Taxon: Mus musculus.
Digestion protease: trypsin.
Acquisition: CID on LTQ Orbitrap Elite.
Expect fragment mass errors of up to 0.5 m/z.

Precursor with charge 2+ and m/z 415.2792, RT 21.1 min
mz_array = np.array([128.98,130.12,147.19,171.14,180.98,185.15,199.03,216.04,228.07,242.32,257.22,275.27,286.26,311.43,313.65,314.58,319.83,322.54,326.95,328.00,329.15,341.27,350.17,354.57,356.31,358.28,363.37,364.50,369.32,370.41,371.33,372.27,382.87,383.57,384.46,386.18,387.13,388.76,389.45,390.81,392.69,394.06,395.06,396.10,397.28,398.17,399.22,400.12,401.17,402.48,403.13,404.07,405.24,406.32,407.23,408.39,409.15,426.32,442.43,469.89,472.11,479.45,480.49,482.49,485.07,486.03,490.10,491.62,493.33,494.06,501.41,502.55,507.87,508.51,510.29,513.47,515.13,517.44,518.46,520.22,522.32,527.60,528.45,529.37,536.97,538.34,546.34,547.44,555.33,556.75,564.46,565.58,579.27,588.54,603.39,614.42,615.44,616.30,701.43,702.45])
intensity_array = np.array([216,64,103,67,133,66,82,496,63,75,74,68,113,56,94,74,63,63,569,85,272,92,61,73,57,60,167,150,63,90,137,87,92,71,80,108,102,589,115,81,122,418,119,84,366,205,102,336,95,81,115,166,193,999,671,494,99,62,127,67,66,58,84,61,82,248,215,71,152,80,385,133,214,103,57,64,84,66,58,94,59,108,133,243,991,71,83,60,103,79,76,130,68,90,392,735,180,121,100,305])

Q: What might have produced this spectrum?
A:
#1 SQILLKK: 85%

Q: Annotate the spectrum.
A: 147.19 [y1], 275.27 [y2], 501.41 [y4], 614.42 [y5], 216.04 [b2], 329.15 [b3], 555.33 [b5], 257.22 [y2-H2O], 199.03 [b2-NH3], 538.34 [b5-NH3], 406.32 [prec-H2O++], 502.55 [y4 13C], 615.44 [y5 13C]

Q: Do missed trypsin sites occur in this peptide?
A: The sequence shows 1: after K6.

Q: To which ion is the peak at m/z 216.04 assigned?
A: It is b2 at m/z 216.04: the first 2 residues (SQ), charge 1+.

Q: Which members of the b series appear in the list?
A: b2, b3 and b5.